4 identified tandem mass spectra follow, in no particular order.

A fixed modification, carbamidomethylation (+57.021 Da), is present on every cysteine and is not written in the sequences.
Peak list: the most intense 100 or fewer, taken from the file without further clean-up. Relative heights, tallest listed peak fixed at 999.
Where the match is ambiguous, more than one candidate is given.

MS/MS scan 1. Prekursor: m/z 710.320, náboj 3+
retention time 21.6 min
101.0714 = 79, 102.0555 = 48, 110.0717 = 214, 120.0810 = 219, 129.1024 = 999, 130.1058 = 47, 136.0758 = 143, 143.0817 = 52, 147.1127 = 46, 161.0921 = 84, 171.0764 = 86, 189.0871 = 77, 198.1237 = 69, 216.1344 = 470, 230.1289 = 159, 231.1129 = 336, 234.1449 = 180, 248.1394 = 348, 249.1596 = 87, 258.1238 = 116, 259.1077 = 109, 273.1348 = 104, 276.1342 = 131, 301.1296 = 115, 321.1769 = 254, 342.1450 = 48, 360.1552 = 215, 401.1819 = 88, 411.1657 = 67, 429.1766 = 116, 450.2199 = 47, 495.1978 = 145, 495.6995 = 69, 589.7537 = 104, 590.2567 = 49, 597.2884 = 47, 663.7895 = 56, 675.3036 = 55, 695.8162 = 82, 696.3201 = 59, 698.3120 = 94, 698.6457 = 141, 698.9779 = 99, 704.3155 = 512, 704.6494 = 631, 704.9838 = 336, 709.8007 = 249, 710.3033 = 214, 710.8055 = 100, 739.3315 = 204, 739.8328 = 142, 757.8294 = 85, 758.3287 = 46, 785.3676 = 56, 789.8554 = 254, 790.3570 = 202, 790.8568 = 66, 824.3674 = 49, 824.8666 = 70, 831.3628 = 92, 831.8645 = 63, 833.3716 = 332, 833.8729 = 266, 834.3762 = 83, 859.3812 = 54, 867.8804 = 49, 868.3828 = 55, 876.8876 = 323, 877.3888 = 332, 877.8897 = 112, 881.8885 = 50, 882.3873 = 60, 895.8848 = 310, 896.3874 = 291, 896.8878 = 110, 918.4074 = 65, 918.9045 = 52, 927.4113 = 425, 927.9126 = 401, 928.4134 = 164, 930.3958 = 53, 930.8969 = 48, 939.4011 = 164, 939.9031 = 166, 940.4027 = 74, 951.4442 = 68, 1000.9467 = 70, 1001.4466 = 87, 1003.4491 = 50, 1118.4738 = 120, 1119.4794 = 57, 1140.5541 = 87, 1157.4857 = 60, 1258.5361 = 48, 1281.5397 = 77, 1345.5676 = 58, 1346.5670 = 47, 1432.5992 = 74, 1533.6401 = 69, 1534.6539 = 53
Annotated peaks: 234.1449 -> y2 +KS | 321.1769 -> y3 +S | 161.0921 -> y3²⁺ | 450.2199 -> y4 +E | 597.2884 -> y5 +F | 785.3676 -> y7 +ST | 695.8162 -> y12²⁺ | 789.8554 -> y14²⁺ +TS | 833.3716 -> y15²⁺ +S | 876.8876 -> y16²⁺ +S | 927.4113 -> y17²⁺ +T | 1000.9467 -> y18²⁺ +F | 276.1342 -> b2 +QF | 739.3315 -> b7 | 216.1344 -> y2-H2O | 882.3873 -> y8-H2O | 939.4011 -> y9-H2O | 824.3674 -> y15-H2O²⁺ | 867.8804 -> y16-H2O²⁺ | 918.4074 -> y17-H2O²⁺ | 258.1238 -> b2-H2O | 259.1077 -> b2-NH3 | 360.1552 -> b3-NH3 | 663.7895 -> b12-H2O²⁺ | 757.8294 -> b14-H2O²⁺ | 831.3628 -> b15-H2O²⁺ | 895.8848 -> b16-H2O²⁺ | 1003.4491 -> b18-H2O²⁺ | 101.0714 -> a1 | 248.1394 -> a2 | 704.3155 -> parent-H2O³⁺ | 171.0764 -> int(TS-H2O) | 189.0871 -> int(TS) | 102.0555 -> imm(E) | 120.0810 -> imm(F) | 136.0758 -> imm(Y) | 696.3201 -> y12²⁺ M+1 | 704.6494 -> parent-H2O³⁺ M+1 | 704.9838 -> parent-H2O³⁺ M+2 | 758.3287 -> b14-H2O²⁺ M+1 | 790.3570 -> y14²⁺ M+1 | 790.8568 -> y14²⁺ M+2 | 824.8666 -> y15-H2O²⁺ M+1 | 831.8645 -> b15-H2O²⁺ M+1 | 833.8729 -> y15²⁺ M+1 | 834.3762 -> y15²⁺ M+2 | 868.3828 -> y16-H2O²⁺ M+1 | 877.3888 -> y16²⁺ M+1 | 877.8897 -> y16²⁺ M+2 | 896.3874 -> b16-H2O²⁺ M+1 | 896.8878 -> b16-H2O²⁺ M+2 | 918.9045 -> y17-H2O²⁺ M+1 | 927.9126 -> y17²⁺ M+1 | 928.4134 -> y17²⁺ M+2 | 940.4027 -> y9-H2O M+1 | 1001.4466 -> y18²⁺ M+1
Candidate sequences: {"QFTSSTSYNRGDSTFESKS": "99%"}
Modified residues: none | Matched intensity: 64% | Cleavages seen: 11 of 18 | From protein: Fibrinogen alpha chain (FGA, P02671) | Position in protein: 582-600

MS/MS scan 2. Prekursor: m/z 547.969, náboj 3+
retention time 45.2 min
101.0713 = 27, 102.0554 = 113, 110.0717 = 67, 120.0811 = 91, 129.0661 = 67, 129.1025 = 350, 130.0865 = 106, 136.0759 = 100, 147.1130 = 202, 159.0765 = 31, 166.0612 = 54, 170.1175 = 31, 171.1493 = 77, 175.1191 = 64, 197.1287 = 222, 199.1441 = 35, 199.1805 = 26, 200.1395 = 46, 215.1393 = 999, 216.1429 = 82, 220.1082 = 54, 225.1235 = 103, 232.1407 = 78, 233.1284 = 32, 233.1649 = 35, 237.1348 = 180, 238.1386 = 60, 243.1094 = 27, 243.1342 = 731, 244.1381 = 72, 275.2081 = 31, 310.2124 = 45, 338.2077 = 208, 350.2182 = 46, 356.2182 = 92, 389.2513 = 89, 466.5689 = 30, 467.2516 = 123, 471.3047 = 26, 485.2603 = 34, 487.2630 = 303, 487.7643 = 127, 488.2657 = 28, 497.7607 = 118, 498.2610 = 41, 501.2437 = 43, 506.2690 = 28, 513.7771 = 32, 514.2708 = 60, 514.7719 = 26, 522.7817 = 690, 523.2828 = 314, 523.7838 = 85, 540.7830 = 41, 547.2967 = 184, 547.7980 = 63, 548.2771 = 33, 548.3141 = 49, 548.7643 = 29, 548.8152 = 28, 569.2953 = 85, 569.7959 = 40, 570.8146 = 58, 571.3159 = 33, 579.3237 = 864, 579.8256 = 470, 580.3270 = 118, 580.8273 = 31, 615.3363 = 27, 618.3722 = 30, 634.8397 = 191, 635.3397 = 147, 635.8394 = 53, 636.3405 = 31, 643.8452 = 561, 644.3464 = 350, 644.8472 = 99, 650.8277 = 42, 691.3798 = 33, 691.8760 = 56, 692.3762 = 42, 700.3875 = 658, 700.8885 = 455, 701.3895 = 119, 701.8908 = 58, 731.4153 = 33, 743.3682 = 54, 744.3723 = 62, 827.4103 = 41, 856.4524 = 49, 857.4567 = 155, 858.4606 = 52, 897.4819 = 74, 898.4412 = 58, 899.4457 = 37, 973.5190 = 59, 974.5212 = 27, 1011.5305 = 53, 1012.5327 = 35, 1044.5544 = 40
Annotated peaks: 147.1130 -> y1 +K | 275.2081 -> y2 +K | 389.2513 -> y3 +N | 731.4153 -> y6 +ARD | 973.5190 -> y9 +GNA | 487.2630 -> y9²⁺ | 1044.5544 -> y10 +A | 522.7817 -> y10²⁺ | 579.3237 -> y11²⁺ +L | 643.8452 -> y12²⁺ +E | 700.3875 -> y13²⁺ +L | 243.1342 -> b2 +EI | 356.2182 -> b3 +L | 485.2603 -> b4 +E | 129.1025 -> y1-H2O | 130.0865 -> y1-NH3 | 513.7771 -> y10-H2O²⁺ | 514.2708 -> y10-NH3²⁺ | 570.8146 -> y11-NH3²⁺ | 634.8397 -> y12-H2O²⁺ | 691.3798 -> y13-H2O²⁺ | 691.8760 -> y13-NH3²⁺ | 225.1235 -> b2-H2O | 338.2077 -> b3-H2O | 467.2516 -> b4-H2O | 102.0554 -> a1 | 215.1393 -> a2 | 101.0713 -> int(AG-CO) | 129.0661 -> int(AG) | 243.1094 -> int(AGN) | 216.1429 -> a2 M+1 | 244.1381 -> b2 M+1 | 487.7643 -> y9²⁺ M+1 | 488.2657 -> y9²⁺ M+2 | 514.7719 -> y10-NH3²⁺ M+1 | 523.2828 -> y10²⁺ M+1 | 523.7838 -> y10²⁺ M+2 | 571.3159 -> y11-NH3²⁺ M+1 | 579.8256 -> y11²⁺ M+1 | 580.3270 -> y11²⁺ M+2 | 580.8273 -> y11²⁺ M+3 | 635.3397 -> y12-H2O²⁺ M+1 | 635.8394 -> y12-H2O²⁺ M+2 | 636.3405 -> y12-H2O²⁺ M+3 | 644.3464 -> y12²⁺ M+1 | 644.8472 -> y12²⁺ M+2 | 692.3762 -> y13-NH3²⁺ M+1 | 700.8885 -> y13²⁺ M+1 | 701.3895 -> y13²⁺ M+2 | 701.8908 -> y13²⁺ M+3 | 974.5212 -> y9 M+1
Candidate sequences: {"EILELAGNAARDNKK": "99%"}
Modified residues: none | Matched intensity: 77% | Cleavages seen: 9 of 14

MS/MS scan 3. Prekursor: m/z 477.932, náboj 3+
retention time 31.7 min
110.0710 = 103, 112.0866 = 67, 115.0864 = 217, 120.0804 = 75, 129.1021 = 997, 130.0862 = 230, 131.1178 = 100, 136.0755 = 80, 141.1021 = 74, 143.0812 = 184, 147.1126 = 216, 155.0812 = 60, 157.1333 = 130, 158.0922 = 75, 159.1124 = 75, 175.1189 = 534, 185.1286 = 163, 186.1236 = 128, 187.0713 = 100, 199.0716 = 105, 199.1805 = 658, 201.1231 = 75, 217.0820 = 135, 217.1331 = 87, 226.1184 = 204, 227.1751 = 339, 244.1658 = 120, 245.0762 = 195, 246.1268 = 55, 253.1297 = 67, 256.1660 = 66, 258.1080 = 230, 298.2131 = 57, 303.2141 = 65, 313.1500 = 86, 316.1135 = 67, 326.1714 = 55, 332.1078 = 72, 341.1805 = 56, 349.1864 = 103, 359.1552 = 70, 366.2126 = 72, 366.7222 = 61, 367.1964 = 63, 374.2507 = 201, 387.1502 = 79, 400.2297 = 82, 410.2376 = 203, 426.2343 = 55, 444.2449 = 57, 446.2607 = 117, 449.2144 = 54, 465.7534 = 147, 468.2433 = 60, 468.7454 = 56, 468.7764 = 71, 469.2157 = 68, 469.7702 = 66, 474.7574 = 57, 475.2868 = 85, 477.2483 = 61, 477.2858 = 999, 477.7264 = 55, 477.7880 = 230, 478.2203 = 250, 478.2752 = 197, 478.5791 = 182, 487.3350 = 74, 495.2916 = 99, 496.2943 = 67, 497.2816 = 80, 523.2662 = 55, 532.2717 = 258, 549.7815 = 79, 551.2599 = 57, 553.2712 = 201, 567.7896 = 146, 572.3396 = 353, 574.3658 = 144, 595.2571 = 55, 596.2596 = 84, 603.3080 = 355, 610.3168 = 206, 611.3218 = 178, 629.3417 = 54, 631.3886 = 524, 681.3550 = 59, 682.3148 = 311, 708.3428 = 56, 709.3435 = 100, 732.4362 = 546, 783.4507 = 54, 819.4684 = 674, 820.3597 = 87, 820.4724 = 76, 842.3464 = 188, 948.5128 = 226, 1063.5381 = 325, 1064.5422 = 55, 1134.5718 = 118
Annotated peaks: 175.1189 -> y1 +R | 303.2141 -> y2 +K | 374.2507 -> y3 +A | 487.3350 -> y4 +I | 574.3658 -> y5 +S | 631.3886 -> y6 +G | 732.4362 -> y7 +T | 366.7222 -> y7²⁺ | 819.4684 -> y8 +S | 410.2376 -> y8²⁺ | 948.5128 -> y9 +E | 474.7574 -> y9²⁺ | 1063.5381 -> y10 +D | 532.2717 -> y10²⁺ | 1134.5718 -> y11 +A | 567.7896 -> y11²⁺ | 603.3080 -> y12²⁺ +A | 227.1751 -> b2 +IL | 298.2131 -> b3 +A | 629.3417 -> b13²⁺ | 158.0922 -> y1-NH3 | 465.7534 -> y9-H2O²⁺ | 523.2662 -> y10-H2O²⁺ | 199.1805 -> a2 | 115.0864 -> int(AA-CO) | 143.0812 -> int(AA) | 157.1333 -> int(LA-CO) | 185.1286 -> int(LA) | 187.0713 -> int(AD) | 199.0716 -> int(ES-H2O) | 201.1231 -> int(SI) | 217.0820 -> int(ES) | 245.0762 -> int(DE) | 256.1660 -> int(LAA) | 258.1080 -> int(AAD) | 316.1135 -> int(ADE) | 332.1078 -> int(DES) | 387.1502 -> int(AADE) | 112.0866 -> imm(R-NH3) | 820.4724 -> y8 M+1 | 1064.5422 -> y10 M+1
Candidate sequences: {"ILAADESTGSIAKR": "99%"}
Modified residues: none | Matched intensity: 49% | Cleavages seen: 12 of 13 | From protein: Fructose-bisphosphate aldolase A (ALDOA, P04075) | Position in protein: 30-43

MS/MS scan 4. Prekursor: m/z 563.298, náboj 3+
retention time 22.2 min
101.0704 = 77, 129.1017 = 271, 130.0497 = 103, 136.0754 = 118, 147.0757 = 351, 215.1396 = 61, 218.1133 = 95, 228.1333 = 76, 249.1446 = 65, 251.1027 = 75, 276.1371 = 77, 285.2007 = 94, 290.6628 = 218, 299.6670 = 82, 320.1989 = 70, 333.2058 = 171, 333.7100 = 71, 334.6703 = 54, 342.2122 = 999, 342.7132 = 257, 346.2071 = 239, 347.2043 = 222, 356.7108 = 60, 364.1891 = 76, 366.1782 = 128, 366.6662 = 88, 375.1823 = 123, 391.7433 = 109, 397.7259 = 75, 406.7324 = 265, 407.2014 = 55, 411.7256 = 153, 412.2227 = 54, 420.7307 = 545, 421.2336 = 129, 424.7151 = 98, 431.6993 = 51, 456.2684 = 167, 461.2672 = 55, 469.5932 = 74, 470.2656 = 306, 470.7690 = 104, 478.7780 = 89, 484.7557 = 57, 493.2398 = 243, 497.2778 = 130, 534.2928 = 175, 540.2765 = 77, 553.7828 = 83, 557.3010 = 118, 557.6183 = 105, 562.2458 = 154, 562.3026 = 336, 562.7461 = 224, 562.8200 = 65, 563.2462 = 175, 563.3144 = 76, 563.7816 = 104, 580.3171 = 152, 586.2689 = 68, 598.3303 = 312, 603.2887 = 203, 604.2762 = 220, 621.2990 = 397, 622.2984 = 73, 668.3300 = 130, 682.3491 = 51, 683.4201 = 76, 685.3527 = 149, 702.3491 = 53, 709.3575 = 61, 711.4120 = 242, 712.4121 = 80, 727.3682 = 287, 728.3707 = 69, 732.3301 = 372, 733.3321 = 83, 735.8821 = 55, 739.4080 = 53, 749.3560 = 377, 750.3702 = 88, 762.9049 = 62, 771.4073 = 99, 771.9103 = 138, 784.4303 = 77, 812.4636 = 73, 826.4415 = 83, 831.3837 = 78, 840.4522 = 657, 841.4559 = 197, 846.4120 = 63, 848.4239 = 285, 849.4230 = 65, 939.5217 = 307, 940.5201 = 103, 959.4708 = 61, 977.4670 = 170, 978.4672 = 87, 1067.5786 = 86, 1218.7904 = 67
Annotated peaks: 147.0757 -> y1 +Q | 218.1133 -> y2 +A | 346.2071 -> y3 +K | 493.2398 -> y4 +M[Oxidation] | 621.2990 -> y5 +Q | 749.3560 -> y6 +Q | 375.1823 -> y6²⁺ | 848.4239 -> y7 +V | 424.7151 -> y7²⁺ | 977.4670 -> y8 +E | 702.3491 -> y12²⁺ | 285.2007 -> b2 +RK | 497.2778 -> b4 +PD | 249.1446 -> b4²⁺ | 598.3303 -> b5 +T | 299.6670 -> b5²⁺ | 711.4120 -> b6 +I | 840.4522 -> b7 +E | 420.7307 -> b7²⁺ | 939.5217 -> b8 +V | 470.2656 -> b8²⁺ | 1067.5786 -> b9 +Q | 534.2928 -> b9²⁺ | 735.8821 -> b12²⁺ +QM[Oxidation]K | 771.4073 -> b13²⁺ +A | 130.0497 -> y1-NH3 | 557.3010 -> y5-CH4SO | 604.2762 -> y5-NH3 | 732.3301 -> y6-NH3 | 366.6662 -> y6-NH3²⁺ | 784.4303 -> y7-CH4SO | 580.3171 -> b5-H2O | 290.6628 -> b5-H2O²⁺ | 347.2043 -> b6-H2O²⁺ | 411.7256 -> b7-H2O²⁺ | 727.3682 -> b12-NH3²⁺ | 683.4201 -> a6 | 812.4636 -> a7 | 557.6183 -> parent-NH3³⁺ | 215.1396 -> int(TI) | 228.1333 -> int(VQ) | 276.1371 -> int(M[Oxidation]K) | 101.0704 -> imm(Q) | 421.2336 -> b7²⁺ M+1 | 470.7690 -> b8²⁺ M+1 | 622.2984 -> y5 M+1 | 712.4121 -> b6 M+1 | 733.3321 -> y6-NH3 M+1 | 771.9103 -> b13²⁺ M+1 | 841.4559 -> b7 M+1 | 849.4230 -> y7 M+1 | 940.5201 -> b8 M+1 | 978.4672 -> y8 M+1
Candidate sequences: {"RKPDTIEVQQM[Oxidation]KAQ": "99%"}
Modified residues: oxidation on M11 | Matched intensity: 61% | Cleavages seen: 11 of 13

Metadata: The analysed material came from Homo sapiens. Which fragmentation method? HCD.